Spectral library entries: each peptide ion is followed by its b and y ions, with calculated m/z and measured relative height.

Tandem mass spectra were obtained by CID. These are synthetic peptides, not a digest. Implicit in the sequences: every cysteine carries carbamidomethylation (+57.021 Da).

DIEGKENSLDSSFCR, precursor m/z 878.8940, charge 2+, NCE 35
    335.1496 : 4.2 = y2+
    358.1609 : 2.5 = b3+
    415.1823 : 2.6 = b4+
    437.2010 : 0.4 = b8++
    482.2180 : 5.6 = y3+
    486.2162 : 0.4 = y8++
    543.2377 : 3.7 = y9++
    543.2773 : 3.7 = b5+
    551.2566 : 0.7 = b10++
    569.2501 : 7.3 = y4+
    638.2886 : 2.8 = b12++
    656.2820 : 100.0 = y5+
    672.3199 : 22.9 = b6+
    700.3171 : 63.4 = y12++
    764.8384 : 30.9 = y13++
    771.3090 : 28.5 = y6+
    786.3629 : 7.7 = b7+
    791.8381 : 1.1 = b14++
    821.3805 : 53.0 = y14++
    873.3948 : 0.3 = b8+
    884.3931 : 6.9 = y7+
    971.4251 : 17.6 = y8+
    986.4789 : 7.7 = b9+
    1085.4680 : 37.8 = y9+
    1101.5059 : 46.6 = b10+
    1188.5378 : 1.7 = b11+
    1214.5106 : 40.5 = y10+
    1275.5699 : 1.4 = b12+
    1342.6056 : 3.1 = y11+
    1399.6271 : 8.1 = y12+
    1422.6383 : 2.4 = b13+
    1528.6697 : 1.6 = y13+
    1582.6689 : 1.8 = b14+

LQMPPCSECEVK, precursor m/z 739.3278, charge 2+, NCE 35
    242.1499 : 18.1 = b2+
    246.1812 : 1.2 = y2+
    373.1904 : 16.6 = b3+
    375.2238 : 0.6 = y3+
    376.1682 : 0.2 = y6++
    456.1835 : 0.1 = y7++
    470.2432 : 1.0 = b4+
    504.7099 : 2.3 = y8++
    535.2545 : 2.0 = y4+
    553.2363 : 64.6 = y9++
    567.2960 : 0.7 = b5+
    618.7565 : 49.7 = y10++
    664.2971 : 2.3 = y5+
    682.7858 : 2.6 = y11++
    727.3266 : 2.2 = b6+
    751.3291 : 2.6 = y6+
    814.3586 : 0.6 = b7+
    911.3597 : 0.7 = y7+
    943.4012 : 1.2 = b8+
    1008.4125 : 8.2 = y8+
    1103.4319 : 0.7 = b9+
    1105.4652 : 100.0 = y9+
    1232.4745 : 2.1 = b10+
    1236.5057 : 28.1 = y10+
    1331.5428 : 3.4 = b11+

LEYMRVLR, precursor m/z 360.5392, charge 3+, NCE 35
    144.6051 : 0.1 = y2++
    175.1190 : 0.6 = y1+
    243.1339 : 14.3 = b2+
    272.1899 : 0.8 = y4++
    288.2030 : 0.3 = y2+
    337.7101 : 4.5 = y5++
    347.1731 : 0.5 = b5++
    387.2714 : 0.4 = y3+
    406.1973 : 0.4 = b3+
    419.2418 : 100.0 = y6++
    453.2493 : 0.1 = b7++
    483.7631 : 47.6 = y7++
    537.2377 : 0.1 = b4+
    543.3726 : 0.1 = y4+
    693.3389 : 0.1 = b5+
    792.4073 : 0.1 = b6+

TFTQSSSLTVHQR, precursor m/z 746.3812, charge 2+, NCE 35
    249.1234 : 6.3 = b2+
    303.1775 : 17.0 = y2+
    350.1711 : 4.5 = b3+
    377.2219 : 1.0 = y6++
    420.7379 : 0.2 = y7++
    440.2365 : 77.1 = y3+
    464.2540 : 1.4 = y8++
    478.2296 : 3.1 = b4+
    507.7700 : 4.0 = y9++
    539.3049 : 32.5 = y4+
    565.2617 : 5.9 = b5+
    571.7993 : 13.7 = y10++
    622.3231 : 100.0 = y11++
    640.3525 : 62.2 = y5+
    652.2937 : 2.8 = b6+
    659.3253 : 0.6 = b12++
    695.8573 : 10.3 = y12++
    753.4366 : 25.2 = y6+
    840.4686 : 39.7 = y7+
    852.4098 : 3.4 = b8+
    927.5007 : 50.8 = y8+
    953.4575 : 4.1 = b9+
    1014.5327 : 70.9 = y9+
    1052.5259 : 4.0 = b10+
    1142.5913 : 15.3 = y10+
    1189.5848 : 25.2 = b11+
    1243.6389 : 16.8 = y11+
    1317.6433 : 9.5 = b12+

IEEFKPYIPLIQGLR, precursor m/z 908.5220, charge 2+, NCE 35
    288.2030 : 0.1 = y2+
    345.2245 : 0.9 = y3+
    372.1765 : 5.6 = b3+
    454.2316 : 0.1 = b7++
    455.2976 : 0.5 = y8++
    473.2831 : 1.3 = y4+
    510.7737 : 0.2 = b8++
    519.2449 : 6.4 = b4+
    559.3000 : 0.2 = b9++
    585.3557 : 1.5 = y10++
    586.3671 : 1.1 = y5+
    647.3399 : 2.6 = b5+
    649.4032 : 8.6 = y11++
    699.4512 : 0.5 = y6+
    722.9374 : 3.7 = y12++
    736.4134 : 0.5 = b12++
    744.3926 : 1.1 = b6+
    787.4587 : 4.4 = y13++
    796.5040 : 20.9 = y7+
    821.4662 : 0.7 = b14++
    909.5880 : 0.1 = y8+
    1020.5400 : 8.0 = b8+
    1072.6514 : 3.0 = y9+
    1117.5928 : 0.1 = b9+
    1169.7041 : 100.0 = y10+
    1230.6769 : 0.7 = b10+
    1297.7991 : 3.5 = y11+
    1343.7610 : 0.6 = b11+
    1444.8674 : 0.7 = y12+
    1471.8196 : 0.5 = b12+
    1528.8409 : 0.1 = b13+
    1573.9100 : 0.4 = y13+
    1641.9250 : 0.8 = b14+

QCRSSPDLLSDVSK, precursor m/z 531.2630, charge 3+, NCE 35
    147.1128 : 0.4 = y1+
    167.1103 : 0.3 = y3++
    223.1024 : 0.6 = b3++
    234.1448 : 19.1 = y2+
    266.6185 : 1.1 = b4++
    268.1397 : 0.9 = y5++
    289.0965 : 1.6 = b2+
    310.1345 : 6.3 = b5++
    324.6818 : 6.7 = y6++
    333.2133 : 44.3 = y3+
    358.6609 : 3.7 = b6++
    381.2238 : 8.5 = y7++
    416.1743 : 25.6 = b7++
    438.7373 : 2.4 = y8++
    445.1976 : 4.0 = b3+
    448.2402 : 15.4 = y4+
    472.7164 : 39.8 = b8++
    487.2637 : 1.4 = y9++
    529.2584 : 0.2 = b9++
    535.2722 : 20.8 = y5+
    572.7744 : 3.9 = b10++
    574.2957 : 1.3 = y11++
    619.2617 : 27.3 = b5+
    630.2879 : 15.3 = b11++
    648.3563 : 100.0 = y6+
    652.3463 : 11.8 = y12++
    679.8221 : 4.6 = b12++
    716.3145 : 0.9 = b6+
    723.3381 : 10.6 = b13++
    732.3616 : 9.3 = y13++
    761.4404 : 41.6 = y7+
    831.3414 : 9.0 = b7+
    876.4673 : 9.7 = y8+
    944.4254 : 6.4 = b8+
    973.5201 : 5.8 = y9+
    1057.5095 : 0.4 = b9+
    1060.5521 : 0.5 = y10+
    1147.5841 : 0.1 = y11+
    1259.5685 : 0.1 = b11+
    1303.6852 : 0.1 = y12+

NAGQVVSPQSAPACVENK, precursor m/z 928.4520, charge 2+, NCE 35
    261.1557 : 0.7 = y2+
    371.1674 : 5.0 = b4+
    390.1983 : 4.7 = y3+
    470.2358 : 13.0 = b5+
    489.2667 : 5.3 = y4+
    552.2611 : 18.7 = y10++
    569.3042 : 20.7 = b6+
    600.7875 : 1.0 = y11++
    644.3035 : 1.1 = y12++
    649.2974 : 8.6 = y5+
    656.3362 : 12.8 = b7+
    720.3345 : 1.8 = y6+
    743.3719 : 1.7 = y14++
    753.3890 : 0.7 = b8+
    807.4012 : 3.0 = y15++
    817.3873 : 88.9 = y7+
    835.9120 : 12.8 = y16++
    871.4305 : 4.4 = y17++
    881.4476 : 5.0 = b9+
    888.4244 : 15.3 = y8+
    968.4796 : 4.9 = b10+
    975.4564 : 11.2 = y9+
    1039.5167 : 32.0 = b11+
    1103.5150 : 1.5 = y10+
    1136.5695 : 0.6 = b12+
    1200.5677 : 78.3 = y11+
    1207.6066 : 4.7 = b13+
    1287.5997 : 100.0 = y12+
    1367.6372 : 3.9 = b14+
    1386.6682 : 35.4 = y13+
    1466.7057 : 7.7 = b15+
    1485.7366 : 11.8 = y14+
    1595.7483 : 4.2 = b16+
    1613.7952 : 0.1 = y15+
    1670.8167 : 0.3 = y16+
    1709.7911 : 2.1 = b17+

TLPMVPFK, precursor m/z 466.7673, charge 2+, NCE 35
    147.1128 : 0.1 = y1+
    215.1390 : 20.1 = b2+
    294.1812 : 0.1 = y2+
    311.1751 : 0.1 = y5++
    312.1918 : 0.2 = b3+
    359.7014 : 100.0 = y6++
    391.2340 : 0.6 = y3+
    416.2435 : 0.1 = y7++
    443.2323 : 0.1 = b4+
    490.3024 : 0.3 = y4+
    542.3007 : 0.4 = b5+
    621.3429 : 0.5 = y5+
    718.3956 : 60.4 = y6+
    786.4219 : 0.1 = b7+
    831.4797 : 0.1 = y7+

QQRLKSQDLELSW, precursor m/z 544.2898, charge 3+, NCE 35
    205.0972 : 21.1 = y1+
    207.1164 : 0.1 = b3++
    257.1244 : 0.5 = b2+
    263.6584 : 0.1 = b4++
    292.1292 : 18.0 = y2+
    327.7059 : 0.2 = b5++
    371.2219 : 0.2 = b6++
    405.2133 : 2.6 = y3+
    413.2256 : 0.3 = b3+
    435.2512 : 0.5 = b7++
    492.7647 : 0.7 = b8++
    526.3096 : 5.0 = b4+
    534.2559 : 1.4 = y4+
    553.2798 : 0.1 = y9++
    609.8219 : 0.1 = y10++
    613.8280 : 7.6 = b10++
    647.3399 : 1.2 = y5+
    654.4045 : 0.4 = b5+
    670.3701 : 36.4 = b11++
    687.8724 : 1.0 = y11++
    713.8860 : 100.0 = b12++
    741.4366 : 0.7 = b6+
    751.9017 : 0.8 = y12++
    762.3668 : 0.1 = y6+
    869.4952 : 0.1 = b7+
    890.4254 : 0.1 = y7+
    977.4575 : 0.1 = y8+
    984.5221 : 0.1 = b8+
    1097.6062 : 0.1 = b9+
    1105.5524 : 0.1 = y9+
    1426.7649 : 0.1 = b12+

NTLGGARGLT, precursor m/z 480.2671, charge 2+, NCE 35
    216.0979 : 33.0 = b2+
    233.1496 : 9.0 = y2+
    259.1583 : 0.7 = y5++
    290.1711 : 1.7 = y3+
    316.1797 : 0.9 = y7++
    329.1819 : 19.7 = b3+
    364.1959 : 2.1 = b8++
    372.7218 : 13.4 = y8++
    386.2034 : 10.9 = b4+
    420.7379 : 31.6 = b9++
    423.2456 : 12.5 = y9++
    443.2249 : 5.6 = b5+
    446.2722 : 5.6 = y4+
    514.2620 : 2.6 = b6+
    517.3093 : 6.2 = y5+
    574.3307 : 21.7 = y6+
    631.3522 : 100.0 = y7+
    670.3631 : 7.6 = b7+
    727.3846 : 3.5 = b8+
    744.4363 : 56.6 = y8+
    840.4686 : 10.6 = b9+
    845.4839 : 2.9 = y9+

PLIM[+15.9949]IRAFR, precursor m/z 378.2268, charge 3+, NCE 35
    175.1190 : 0.6 = y1+
    197.1159 : 0.1 = y3++
    211.1441 : 13.3 = b2+
    275.1664 : 0.4 = y4++
    322.1874 : 0.2 = y2+
    324.2282 : 1.0 = b3+
    331.7085 : 1.4 = y5++
    370.7280 : 0.7 = b6++
    393.2245 : 1.3 = y3+
    405.2262 : 5.0 = y6++
    406.2466 : 3.4 = b7++
    461.7682 : 100.0 = y7++
    471.2636 : 1.0 = b4+
    479.7808 : 0.1 = b8++
    518.3102 : 58.5 = y8++
    584.3477 : 0.1 = b5+
    662.4097 : 0.1 = y5+
    809.4451 : 0.1 = y6+
    811.4858 : 0.1 = b7+